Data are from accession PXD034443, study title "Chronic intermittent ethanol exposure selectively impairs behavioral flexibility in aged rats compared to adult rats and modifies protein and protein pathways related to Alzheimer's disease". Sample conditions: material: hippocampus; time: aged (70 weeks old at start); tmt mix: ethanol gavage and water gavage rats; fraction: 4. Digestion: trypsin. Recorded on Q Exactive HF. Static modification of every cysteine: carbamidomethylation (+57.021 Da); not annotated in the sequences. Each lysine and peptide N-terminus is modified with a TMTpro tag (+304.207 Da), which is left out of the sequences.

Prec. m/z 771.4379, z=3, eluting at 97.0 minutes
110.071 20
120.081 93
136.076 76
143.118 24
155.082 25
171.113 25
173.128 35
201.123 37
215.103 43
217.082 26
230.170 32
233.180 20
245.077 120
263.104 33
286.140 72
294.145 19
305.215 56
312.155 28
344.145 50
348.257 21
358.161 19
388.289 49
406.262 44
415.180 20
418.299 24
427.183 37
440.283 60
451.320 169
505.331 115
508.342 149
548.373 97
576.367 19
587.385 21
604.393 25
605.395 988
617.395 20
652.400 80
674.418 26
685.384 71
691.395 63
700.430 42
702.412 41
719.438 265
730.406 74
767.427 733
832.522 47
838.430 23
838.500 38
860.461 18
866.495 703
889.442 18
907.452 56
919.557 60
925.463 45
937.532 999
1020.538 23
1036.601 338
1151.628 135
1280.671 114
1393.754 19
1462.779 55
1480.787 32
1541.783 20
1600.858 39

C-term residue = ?
The residue is lysine (K).

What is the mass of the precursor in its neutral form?
The expression (m/z − 1.00728) × 3 evaluates to 2311.292 Da.

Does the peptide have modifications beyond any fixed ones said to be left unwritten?
No reportable modification.

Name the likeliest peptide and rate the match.
TVFDVAVDELSLNPGK
Reliability: high

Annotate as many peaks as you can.
120.081 (imm(F)); 143.118 (VA-CO internal); 155.082 (PG internal); 171.113 (VA internal); 173.128 (LS-CO internal); 201.123 (LS internal); 215.103 (DV internal); 217.082 (DE-CO internal); 245.077 (DE internal); 263.104 (FD internal); 286.140 (DVA internal); 305.215 (tag ion); 344.145 (VDE internal); 358.161 (DEL internal); 406.262 (b1); 415.180 (AVDE internal); 451.320 (y1); 505.331 (b2); 508.342 (y2); 587.385 (y3-H2O); 605.395 (y3); 652.400 (b3); 702.412 (y4-NH3); 719.438 (y4); 767.427 (b4); 832.522 (y5); 838.500 (a5); 866.495 (b5); 919.557 (y6); 937.532 (b6); 1036.601 (b7); 1151.628 (b8); 1280.671 (b9); 1393.754 (b10); 1462.779 (b11-H2O); 1480.787 (b11)

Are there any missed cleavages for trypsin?
It has none.